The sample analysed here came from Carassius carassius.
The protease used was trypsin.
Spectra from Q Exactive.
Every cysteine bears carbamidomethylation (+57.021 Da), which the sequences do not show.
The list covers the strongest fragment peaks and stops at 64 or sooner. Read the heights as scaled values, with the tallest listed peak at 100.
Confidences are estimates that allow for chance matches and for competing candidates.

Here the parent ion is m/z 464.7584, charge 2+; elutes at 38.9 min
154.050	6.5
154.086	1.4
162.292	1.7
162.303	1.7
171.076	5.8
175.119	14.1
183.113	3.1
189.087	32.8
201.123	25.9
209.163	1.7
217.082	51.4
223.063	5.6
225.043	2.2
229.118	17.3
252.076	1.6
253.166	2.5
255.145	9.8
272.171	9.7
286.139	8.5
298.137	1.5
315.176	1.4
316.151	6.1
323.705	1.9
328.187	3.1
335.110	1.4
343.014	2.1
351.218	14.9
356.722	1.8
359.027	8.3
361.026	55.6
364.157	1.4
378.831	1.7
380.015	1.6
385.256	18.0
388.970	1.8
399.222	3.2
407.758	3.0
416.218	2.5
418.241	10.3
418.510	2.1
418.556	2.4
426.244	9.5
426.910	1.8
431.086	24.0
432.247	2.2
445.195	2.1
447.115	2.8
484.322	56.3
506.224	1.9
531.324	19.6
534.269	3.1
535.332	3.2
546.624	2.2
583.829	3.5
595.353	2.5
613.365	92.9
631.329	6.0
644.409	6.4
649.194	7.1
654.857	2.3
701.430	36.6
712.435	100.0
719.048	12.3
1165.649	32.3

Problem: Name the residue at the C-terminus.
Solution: Arginine (R)

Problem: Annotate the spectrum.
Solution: 175.12 y1 +R; 272.17 y2 +P; 385.26 y3 +L; 484.32 y4 +V; 613.37 y5 +E; 712.44 y6 +V; 356.72 y6²⁺; 217.08 b2 +SE; 316.15 b3 +V; 445.20 b4 +E; 255.15 y2-NH3; 595.35 y5-H2O; 298.14 b3-H2O; 189.09 a2; 201.12 EV-CO internal; 229.12 EV internal; 328.19 VEV internal

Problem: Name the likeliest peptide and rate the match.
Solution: SEVEVLPR, probability 99%

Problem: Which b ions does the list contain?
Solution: b2, b3 and b4.

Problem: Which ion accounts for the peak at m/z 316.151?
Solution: m/z 316.151, ion b3, the first 3 residues (SEV), charge 1+.

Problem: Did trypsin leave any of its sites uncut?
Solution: None present.

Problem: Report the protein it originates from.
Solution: AP2-interacting clathrin-endocytosis protein isoform X1 (btbd8, A0A6P6PEK1, Carassius auratus), residues 1197 to 1204 (other genes whose proteins hold it: 1).